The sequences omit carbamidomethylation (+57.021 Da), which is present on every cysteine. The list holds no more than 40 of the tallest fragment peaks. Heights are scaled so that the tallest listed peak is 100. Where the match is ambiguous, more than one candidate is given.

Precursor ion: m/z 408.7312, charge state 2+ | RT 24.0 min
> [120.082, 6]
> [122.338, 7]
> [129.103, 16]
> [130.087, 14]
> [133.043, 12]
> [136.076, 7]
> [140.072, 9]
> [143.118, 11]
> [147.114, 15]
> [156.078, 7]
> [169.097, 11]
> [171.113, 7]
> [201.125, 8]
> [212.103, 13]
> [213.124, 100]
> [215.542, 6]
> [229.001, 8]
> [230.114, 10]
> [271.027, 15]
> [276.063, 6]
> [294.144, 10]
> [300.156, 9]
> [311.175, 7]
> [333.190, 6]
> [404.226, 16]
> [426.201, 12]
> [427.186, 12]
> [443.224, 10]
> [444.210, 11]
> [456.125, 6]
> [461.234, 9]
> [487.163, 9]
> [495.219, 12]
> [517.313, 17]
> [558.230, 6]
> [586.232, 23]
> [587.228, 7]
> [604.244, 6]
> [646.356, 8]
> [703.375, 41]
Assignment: IGEIAASR (secure, 99%)
Elemental formula: C34H61N11O12; Theoretical neutral mass: 815.4501 Da; Mass error: -2.8 ppm; Matched intensity: 26%; Backbone bonds with an ion: 5 of 7; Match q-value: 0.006; Protein: DNA, SC111 (AO090701000824, Q2U7I7); Location: 273-280
Assigned peaks: 143.12 -> a2 | 171.11 -> b2 | 212.10 -> AAS-H2O internal | 230.11 -> AAS internal | 300.16 -> b3 | 333.19 -> y3 | 404.23 -> y4 | 517.31 -> y5 | 646.36 -> y6 | 703.38 -> y7

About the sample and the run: Species listed for the study: Lathyrus oleraceus and Aspergillus oryzae RIB40. Recorded for this sample: material: aqueous extract of colonized pea; time: 7 days; medium: whole yellow pea (solid-state fermentation). Cleaved with trypsin. Data were collected on Orbitrap Exploris 480.